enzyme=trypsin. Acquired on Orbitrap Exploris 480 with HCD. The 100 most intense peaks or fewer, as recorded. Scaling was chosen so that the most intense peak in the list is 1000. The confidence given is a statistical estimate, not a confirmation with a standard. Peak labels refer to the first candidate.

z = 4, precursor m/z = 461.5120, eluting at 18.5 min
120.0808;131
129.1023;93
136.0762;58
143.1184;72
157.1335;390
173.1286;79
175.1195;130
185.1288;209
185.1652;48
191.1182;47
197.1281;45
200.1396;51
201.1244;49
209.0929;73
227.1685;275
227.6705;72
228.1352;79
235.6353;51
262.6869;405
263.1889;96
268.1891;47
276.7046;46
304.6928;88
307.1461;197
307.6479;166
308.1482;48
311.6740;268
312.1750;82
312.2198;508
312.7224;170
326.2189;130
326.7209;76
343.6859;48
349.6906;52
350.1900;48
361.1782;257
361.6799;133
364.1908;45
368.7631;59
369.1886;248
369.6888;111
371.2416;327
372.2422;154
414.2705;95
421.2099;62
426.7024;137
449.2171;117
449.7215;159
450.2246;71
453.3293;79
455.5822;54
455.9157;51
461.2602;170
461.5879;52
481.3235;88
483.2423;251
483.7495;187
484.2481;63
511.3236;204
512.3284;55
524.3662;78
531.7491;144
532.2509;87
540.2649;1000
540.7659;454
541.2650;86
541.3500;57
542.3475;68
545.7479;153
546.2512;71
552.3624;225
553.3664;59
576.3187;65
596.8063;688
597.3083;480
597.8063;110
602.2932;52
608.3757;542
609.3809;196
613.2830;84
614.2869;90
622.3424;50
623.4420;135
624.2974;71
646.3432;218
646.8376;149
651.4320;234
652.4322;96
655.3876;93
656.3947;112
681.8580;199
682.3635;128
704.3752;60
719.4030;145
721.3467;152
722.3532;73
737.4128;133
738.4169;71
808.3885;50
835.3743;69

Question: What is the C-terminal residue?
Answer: It is arginine (R).

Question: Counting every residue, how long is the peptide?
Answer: The peptide is 16 residues long.

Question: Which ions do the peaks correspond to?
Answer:
136.0762 → immonium Y
175.1195 → y1
311.6740 → y5++
312.1750 → y5++ 13C
326.2189 → b6++
326.7209 → b6++ 13C
369.1886 → y6++
369.6888 → y6++ 13C
426.7024 → y7++
453.3293 → a4
481.3235 → b4
483.2423 → y8++
524.3662 → a5
531.7491 → y9-NH3++
532.2509 → y9-NH3++ 13C
540.2649 → y9++
540.7659 → y9++ 13C
541.2650 → y9++ 13C2
552.3624 → b5
553.3664 → b5 13C
596.8063 → y10++
597.3083 → y10++ 13C
597.8063 → y10++ 13C2
622.3424 → y5
646.3432 → y11++
651.4320 → b6
652.4322 → b6 13C
681.8580 → y12++
682.3635 → y12++ 13C
719.4030 → b13-H2O++
835.3743 → y7-NH3

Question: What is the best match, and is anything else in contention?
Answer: RKPVAVINIDDAYGRR (0.99)
Likely interfering peptide: GRFHDLNGIPVR/3 at m/z 460.92, with y3 371.2416, y5 541.3500, b5 613.2830, y6 655.3876